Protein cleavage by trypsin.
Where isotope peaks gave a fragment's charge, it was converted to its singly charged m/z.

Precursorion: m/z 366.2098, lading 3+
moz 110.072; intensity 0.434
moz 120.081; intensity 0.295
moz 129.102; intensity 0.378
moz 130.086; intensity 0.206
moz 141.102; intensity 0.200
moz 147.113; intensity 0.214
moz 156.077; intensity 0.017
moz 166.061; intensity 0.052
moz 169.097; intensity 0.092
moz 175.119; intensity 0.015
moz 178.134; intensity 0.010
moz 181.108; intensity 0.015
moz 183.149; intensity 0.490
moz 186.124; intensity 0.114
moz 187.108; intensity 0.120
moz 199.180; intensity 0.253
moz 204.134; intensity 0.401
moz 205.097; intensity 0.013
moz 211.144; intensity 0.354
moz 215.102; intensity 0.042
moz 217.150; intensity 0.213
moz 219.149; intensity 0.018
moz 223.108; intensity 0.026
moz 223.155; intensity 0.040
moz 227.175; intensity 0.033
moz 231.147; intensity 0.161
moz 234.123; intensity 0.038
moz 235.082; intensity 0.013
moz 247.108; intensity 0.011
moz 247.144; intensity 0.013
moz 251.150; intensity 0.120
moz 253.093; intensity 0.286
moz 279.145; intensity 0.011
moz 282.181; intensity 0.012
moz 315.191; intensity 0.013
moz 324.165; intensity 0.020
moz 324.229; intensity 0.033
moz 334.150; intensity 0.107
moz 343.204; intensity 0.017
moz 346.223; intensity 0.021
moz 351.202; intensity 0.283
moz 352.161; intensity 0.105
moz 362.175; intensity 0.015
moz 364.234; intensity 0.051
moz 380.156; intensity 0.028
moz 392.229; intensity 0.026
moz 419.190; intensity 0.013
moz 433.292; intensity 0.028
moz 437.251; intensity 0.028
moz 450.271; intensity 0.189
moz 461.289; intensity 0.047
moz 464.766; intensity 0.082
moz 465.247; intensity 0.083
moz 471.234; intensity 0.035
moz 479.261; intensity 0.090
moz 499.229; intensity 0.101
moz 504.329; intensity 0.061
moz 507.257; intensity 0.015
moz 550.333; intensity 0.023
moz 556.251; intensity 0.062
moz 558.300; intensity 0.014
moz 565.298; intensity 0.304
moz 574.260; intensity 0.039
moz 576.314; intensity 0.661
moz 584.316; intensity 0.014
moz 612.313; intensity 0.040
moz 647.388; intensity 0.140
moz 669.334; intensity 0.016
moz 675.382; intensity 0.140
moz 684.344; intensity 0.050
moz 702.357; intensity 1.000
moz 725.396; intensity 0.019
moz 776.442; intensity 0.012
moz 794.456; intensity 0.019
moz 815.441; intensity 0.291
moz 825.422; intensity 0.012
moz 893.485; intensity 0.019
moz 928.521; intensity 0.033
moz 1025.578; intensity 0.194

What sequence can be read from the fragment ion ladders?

Precursor (3+) at m/z 366.2098: neutral mass 1095.608 Da.

Take water plus a proton (19.018) as the start and read the y series from the C-terminus:
y1 147.113: +128.095 = K
y2 204.134: +57.021 = G
y3 351.202: +147.068 = F
y4 450.271: +99.069 = V
y5 565.298: +115.027 = D
y6 702.357: +137.059 = H
y7 815.441: +113.084 = L/I
y8 928.521: +113.080 = L/I
y9 1025.578: +97.057 = P
Remaining mass between the last y ion and MH+: 71.04 = A

From a start of one proton (1.007), the b ions read from the N-terminal end:
b2 169.097: +168.090 = maybe A + P; order not shown
b3 282.181: +113.084 = L/I
b? 893.485: +611.304 = an unresolved gap
From the final b ion to the full peptide (MH+, water subtracted): 185.12 = maybe G + K; order not shown

The peptide comes out as APLIHDVFGK, calculated mass 1095.608 Da. The steps do not tell L from I, so the letters chosen there are not shown by the ladders.

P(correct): 99%
Fragment ions: 110.072 is imm. H; 120.081 is imm. F; 129.102 is y1-H2O; 130.086 is y1-NH3; 141.102 is a2; 147.113 is y1; 169.097 is b2; 183.149 is int(PL-CO); 186.124 is y2-H2O; 187.108 is y2-NH3; 199.180 is int(LI-CO); 204.134 is y2; 205.097 is int(FG); 211.144 is int(PL); 215.102 is int(DV); 219.149 is int(VF-CO); 223.155 is int(IH-CO); 227.175 is int(LI); 247.144 is int(VF); 251.150 is int(IH); 253.093 is int(HD); 282.181 is b3; 324.229 is int(PLI); 351.202 is y3; 352.161 is int(HDV); 364.234 is int(LIH); 419.190 is int(DVFG); 450.271 is y4; 461.289 is int(PLIH); 464.766 is y8++; 465.247 is int(IHDV); 479.261 is int(LIHD); 499.229 is int(HDVF); 565.298 is y5; 576.314 is int(PLIHD); 675.382 is int(PLIHDV); 684.344 is y6-H2O; 702.357 is y6; 815.441 is y7; 893.485 is b8; 928.521 is y8; 1025.578 is y9